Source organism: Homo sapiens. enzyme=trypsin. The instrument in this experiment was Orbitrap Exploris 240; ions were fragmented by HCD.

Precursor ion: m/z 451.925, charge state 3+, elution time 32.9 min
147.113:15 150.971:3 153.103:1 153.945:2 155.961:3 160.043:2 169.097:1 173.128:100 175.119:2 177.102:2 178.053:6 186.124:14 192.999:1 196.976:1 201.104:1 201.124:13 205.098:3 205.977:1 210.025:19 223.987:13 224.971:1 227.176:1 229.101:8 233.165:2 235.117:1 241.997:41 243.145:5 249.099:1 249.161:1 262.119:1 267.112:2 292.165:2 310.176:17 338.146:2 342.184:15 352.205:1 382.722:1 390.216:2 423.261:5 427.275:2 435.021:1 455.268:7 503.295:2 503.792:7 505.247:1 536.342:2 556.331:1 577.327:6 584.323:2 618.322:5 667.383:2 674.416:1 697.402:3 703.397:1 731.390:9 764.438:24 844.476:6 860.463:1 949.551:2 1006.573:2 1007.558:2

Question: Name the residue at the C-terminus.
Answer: Lysine, symbol K.

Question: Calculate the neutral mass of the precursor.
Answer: 1352.753 Da [(m/z − 1.00728) × 3].

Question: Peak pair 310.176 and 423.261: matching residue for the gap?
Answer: Between the peaks lies a gap of 113.085, matching leucine or isoleucine (L/I), for which the residue mass is 113.084.

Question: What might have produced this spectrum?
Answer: SLFGGKPMIIYK
How sure: 0.99

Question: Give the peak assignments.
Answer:
- y1+, 147.113
- y2+, 310.176
- y3+, 423.261
- y4+, 536.342
- y5+, 667.383
- y6+, 764.438
- y6++, 382.722
- y8+, 949.551
- y9+, 1006.573
- y9++, 503.792
- y10++, 577.327
- b2+, 201.124
- y2-H2O+, 292.165
- a2+, 173.128
- int(FG-CO), 177.102
- int(GK), 186.124
- int(PM-CO), 201.104
- int(FG), 205.098
- int(II), 227.176
- int(PM), 229.101
- int(GGK), 243.145
- int(FGG), 262.119
- int(PMI), 342.184
- int(FGGK), 390.216
- int(PMII), 455.268